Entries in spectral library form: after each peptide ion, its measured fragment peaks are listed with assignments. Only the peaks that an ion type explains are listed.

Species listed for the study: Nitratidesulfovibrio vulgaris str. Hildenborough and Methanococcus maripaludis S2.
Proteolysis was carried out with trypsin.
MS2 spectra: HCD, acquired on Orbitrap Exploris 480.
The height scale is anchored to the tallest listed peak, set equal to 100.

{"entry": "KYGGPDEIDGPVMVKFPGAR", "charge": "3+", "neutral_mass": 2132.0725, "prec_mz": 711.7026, "mz_values": [104.053,120.081,136.076,175.120,400.232,453.257,547.301,579.829,580.331,618.294,675.397,747.333,774.466,905.509,921.467,975.448,1032.468,1158.649,1159.654,1228.592,1229.589,1273.678,1274.680], "intensity_values": [24,14,19,21,83,14,94,39,44,14,100,20,65,55,18,33,51,20,24,24,28,16,20], "ion": ["Imm-M","Imm-F","Imm-Y","y1","y4","y8++","y5","y11++","y11++ 13C","b6","y6","b7","y7","y8","y18++","b9","b10","y11","y11 13C","b12","b12 13C","y12","y12 13C"]}
Posterior probability: 0.99